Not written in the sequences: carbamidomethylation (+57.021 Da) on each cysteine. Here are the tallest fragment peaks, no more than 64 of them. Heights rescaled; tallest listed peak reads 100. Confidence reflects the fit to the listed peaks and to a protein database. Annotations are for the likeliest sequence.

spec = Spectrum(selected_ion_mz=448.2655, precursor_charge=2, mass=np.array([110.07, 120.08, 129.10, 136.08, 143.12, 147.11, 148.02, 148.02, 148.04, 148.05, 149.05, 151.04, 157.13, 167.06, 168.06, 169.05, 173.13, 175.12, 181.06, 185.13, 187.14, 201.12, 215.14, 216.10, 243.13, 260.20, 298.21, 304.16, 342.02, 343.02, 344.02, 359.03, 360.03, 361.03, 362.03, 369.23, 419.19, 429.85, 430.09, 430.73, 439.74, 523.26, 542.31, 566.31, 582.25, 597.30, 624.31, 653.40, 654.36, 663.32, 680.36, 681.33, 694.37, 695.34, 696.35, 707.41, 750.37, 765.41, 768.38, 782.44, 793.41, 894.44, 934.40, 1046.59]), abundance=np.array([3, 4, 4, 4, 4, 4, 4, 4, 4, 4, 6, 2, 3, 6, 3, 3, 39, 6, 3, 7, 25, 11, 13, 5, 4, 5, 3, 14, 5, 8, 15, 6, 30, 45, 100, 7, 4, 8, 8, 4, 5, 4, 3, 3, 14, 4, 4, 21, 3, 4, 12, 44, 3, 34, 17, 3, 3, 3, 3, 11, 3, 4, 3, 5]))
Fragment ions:
185.13	y1+
215.14	a2+
243.13	b2+
298.21	y2+
653.40	y5+
765.41	y6-NH3+
782.44	y6+
Proposed sequence: LENQLLR[+10.0083]
Posterior probability: 0.45

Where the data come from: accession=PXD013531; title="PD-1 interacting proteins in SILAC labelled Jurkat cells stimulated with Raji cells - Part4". The biological material was derived from Homo sapiens. The sample: strain: Jurkat T cells with heavy-labelled Raji B cells; material: PD-1-OST affinity-purified complexes from cell lysate; extract: Strep-Tactin affinity purification. The enzyme used for digestion was trypsin. The measurements were made on Orbitrap Fusion Lumos. Processing: isotope clusters collapsed and converted to charge 1; other peaks left as measured.